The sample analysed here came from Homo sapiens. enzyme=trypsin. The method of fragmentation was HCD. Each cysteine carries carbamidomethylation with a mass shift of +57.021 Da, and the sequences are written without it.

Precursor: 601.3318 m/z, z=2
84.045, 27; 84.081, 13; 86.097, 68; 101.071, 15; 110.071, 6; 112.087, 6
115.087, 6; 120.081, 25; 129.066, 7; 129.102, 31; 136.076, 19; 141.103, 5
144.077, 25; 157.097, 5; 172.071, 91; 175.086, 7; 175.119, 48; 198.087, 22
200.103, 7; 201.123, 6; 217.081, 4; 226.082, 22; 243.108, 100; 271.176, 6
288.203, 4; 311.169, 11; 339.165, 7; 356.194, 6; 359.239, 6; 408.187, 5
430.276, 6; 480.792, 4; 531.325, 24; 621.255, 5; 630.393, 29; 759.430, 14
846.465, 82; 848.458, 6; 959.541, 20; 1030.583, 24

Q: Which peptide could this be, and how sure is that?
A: (carb)-QALSEVTAALR 0.99

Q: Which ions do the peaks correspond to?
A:
175.119,y1
288.203,y2
359.239,y3
430.276,y4
531.325,y5
630.393,y6
759.430,y7
846.465,y8
959.541,y9
1030.583,y10
172.071,b1
243.108,b2
356.194,b3
271.176,y2-NH3
226.082,b2-NH3
339.165,b3-NH3
144.077,a1
201.123,internal LS
217.081,internal SE
84.045,immonium E-H2O
86.097,immonium L/I
101.071,immonium Q
112.087,immonium R-NH3

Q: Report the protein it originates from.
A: Stromal interaction molecule 1 (STIM1, Q13586), residues 414 to 424.

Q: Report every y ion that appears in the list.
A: y1, y2, y3, y4, y5, y6, y7, y8, y9 and y10.

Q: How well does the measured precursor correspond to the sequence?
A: The theoretical m/z is 601.3304, which gives an error of +2.3 ppm.

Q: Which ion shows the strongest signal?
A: The peak at m/z 243.108 comes from b2, that is, the first 2 residues (QA), charge 1+.